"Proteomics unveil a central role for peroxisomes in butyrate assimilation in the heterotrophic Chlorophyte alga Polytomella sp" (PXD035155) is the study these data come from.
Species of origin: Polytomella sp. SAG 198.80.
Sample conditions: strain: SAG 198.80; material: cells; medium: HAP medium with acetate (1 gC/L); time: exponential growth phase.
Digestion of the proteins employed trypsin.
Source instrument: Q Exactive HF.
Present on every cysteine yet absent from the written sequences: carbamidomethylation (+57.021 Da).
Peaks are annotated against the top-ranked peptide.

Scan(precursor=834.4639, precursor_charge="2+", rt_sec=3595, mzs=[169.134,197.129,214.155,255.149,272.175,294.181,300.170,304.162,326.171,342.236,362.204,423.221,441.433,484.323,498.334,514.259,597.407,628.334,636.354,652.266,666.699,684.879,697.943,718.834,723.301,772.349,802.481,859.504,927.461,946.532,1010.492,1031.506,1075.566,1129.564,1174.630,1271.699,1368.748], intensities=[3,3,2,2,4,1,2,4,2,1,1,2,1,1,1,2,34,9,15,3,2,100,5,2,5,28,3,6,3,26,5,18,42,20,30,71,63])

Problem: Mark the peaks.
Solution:
342.236: y3 +PLI
498.334: y4 +R
597.407: y5 +V
859.504: y7 +FD
946.532: y8 +S
1075.566: y9 +E
1174.630: y10 +V
1271.699: y11 +P
636.354: y11^2+
1368.748: y12 +P
684.879: y12^2+
300.170: b2 +WL
272.175: a2
169.134: PV-CO internal
197.129: PV internal
294.181: PPV internal
326.171: PVE internal
423.221: PPVE internal

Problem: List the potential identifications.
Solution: WLPPVESFDVRPLI
P(correct): 0.99